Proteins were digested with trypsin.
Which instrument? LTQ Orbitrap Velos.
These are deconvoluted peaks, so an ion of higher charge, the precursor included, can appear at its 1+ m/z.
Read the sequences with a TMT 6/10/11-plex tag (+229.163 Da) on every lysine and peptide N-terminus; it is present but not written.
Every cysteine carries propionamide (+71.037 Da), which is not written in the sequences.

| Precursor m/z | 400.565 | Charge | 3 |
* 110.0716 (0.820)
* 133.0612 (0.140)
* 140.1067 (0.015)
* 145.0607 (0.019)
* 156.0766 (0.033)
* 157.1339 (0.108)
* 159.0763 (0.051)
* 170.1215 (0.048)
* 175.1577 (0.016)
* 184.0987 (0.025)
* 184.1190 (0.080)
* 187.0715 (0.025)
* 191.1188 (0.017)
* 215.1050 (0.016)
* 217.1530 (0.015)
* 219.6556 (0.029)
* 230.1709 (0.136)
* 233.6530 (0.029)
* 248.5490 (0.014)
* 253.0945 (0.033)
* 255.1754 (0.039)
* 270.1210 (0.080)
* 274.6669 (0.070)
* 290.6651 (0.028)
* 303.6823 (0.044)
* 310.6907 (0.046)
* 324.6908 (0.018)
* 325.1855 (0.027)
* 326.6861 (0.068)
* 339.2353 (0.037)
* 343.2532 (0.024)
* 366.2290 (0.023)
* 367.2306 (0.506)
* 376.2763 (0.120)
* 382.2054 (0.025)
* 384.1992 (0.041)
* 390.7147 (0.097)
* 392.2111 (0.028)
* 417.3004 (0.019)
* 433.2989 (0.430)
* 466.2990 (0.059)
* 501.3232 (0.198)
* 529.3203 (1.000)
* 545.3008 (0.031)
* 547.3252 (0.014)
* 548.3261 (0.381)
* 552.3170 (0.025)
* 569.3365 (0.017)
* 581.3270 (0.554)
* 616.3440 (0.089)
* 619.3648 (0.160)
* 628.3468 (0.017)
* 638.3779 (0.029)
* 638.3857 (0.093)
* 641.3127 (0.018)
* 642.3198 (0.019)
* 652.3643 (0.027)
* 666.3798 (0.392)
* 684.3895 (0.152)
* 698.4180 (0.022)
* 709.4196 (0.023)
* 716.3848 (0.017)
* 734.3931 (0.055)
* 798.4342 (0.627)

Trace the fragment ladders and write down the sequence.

With m/z 400.565 and charge 3+, the precursor has a neutral mass of 1198.673 Da.

Starting from water plus a proton (19.018), the y series reads from the C-terminus:
y1 376.2763: +357.2585 = K(+229.16)
y2 433.2989: +57.0226 = G
y3 548.3261: +115.0272 = tentatively D
y4 619.3648: +71.0387 = A
y5 734.3931: +115.0283 = D
Remaining mass between the last y ion and MH+: 465.29 = a gap, perhaps H + V, after taking off the terminal +229.16

b ladder from the N-terminus, baseline proton = 1.007:
b1 367.2306: +366.2233 = H with the terminal +229.16
b2 466.2990: +99.0684 = V
b3 581.3270: +115.0280 = D
b4 652.3643: +71.0373 = A
Going from the last b ion to the whole peptide (MH+ minus water): 529.31 = a stretch of undetermined residues

Together the steps give HVDA[115.0272]GK, with each open stretch written as its mass.

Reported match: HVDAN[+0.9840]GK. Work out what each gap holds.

115.0272: N[+0.9840], 115.027 by calculation
The peptide's calculated mass is 1198.671 Da.

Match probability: 99%
Ion assignments: 110.0716 Imm-H, 581.3270 b(3), 367.2306 b(1), 433.2989 y(2), 548.3261 y(3), 619.3648 y(4), 230.1709 whole tag, 376.2763 y(1), 184.1190 b(1)(2+), 274.6669 y(3)(2+), 326.6861 b(4)(2+), 466.2990 b(2), 734.3931 y(5), 159.0763 int DA-CO, 384.1992 b(5)(2+), 339.2353 a(1), 233.6530 b(2)(2+), 652.3643 b(4), 187.0715 int DA, 716.3848 y(5)-H2O, 215.1050 int VD, 217.1530 y(2)(2+)